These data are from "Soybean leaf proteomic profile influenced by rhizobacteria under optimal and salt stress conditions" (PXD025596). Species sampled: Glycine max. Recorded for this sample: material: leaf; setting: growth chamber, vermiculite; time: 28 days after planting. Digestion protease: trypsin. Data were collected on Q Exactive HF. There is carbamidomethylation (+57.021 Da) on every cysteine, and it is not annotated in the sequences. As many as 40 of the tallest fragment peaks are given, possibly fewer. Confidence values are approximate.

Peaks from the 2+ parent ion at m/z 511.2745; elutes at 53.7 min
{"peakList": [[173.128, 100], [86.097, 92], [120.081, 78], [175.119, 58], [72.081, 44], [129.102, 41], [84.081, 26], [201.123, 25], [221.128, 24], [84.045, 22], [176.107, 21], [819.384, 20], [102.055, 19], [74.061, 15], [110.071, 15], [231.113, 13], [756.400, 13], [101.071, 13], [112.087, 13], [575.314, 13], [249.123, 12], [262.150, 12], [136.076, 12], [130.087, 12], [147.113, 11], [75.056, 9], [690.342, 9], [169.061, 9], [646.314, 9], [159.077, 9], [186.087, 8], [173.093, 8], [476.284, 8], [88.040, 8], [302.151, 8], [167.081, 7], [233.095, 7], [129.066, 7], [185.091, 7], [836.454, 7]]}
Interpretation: GQSQTVFVR
Estimated probability: 40%
Neutral mass: 1020.534 Da
Assignments: 72.081 [imm V], 74.061 [imm T], 84.045 [imm Q-NH3], 101.071 [imm Q], 112.087 [imm R-NH3], 120.081 [imm F], 169.061 [b2-NH3], 175.119 [y1], 186.087 [b2], 836.454 [y7]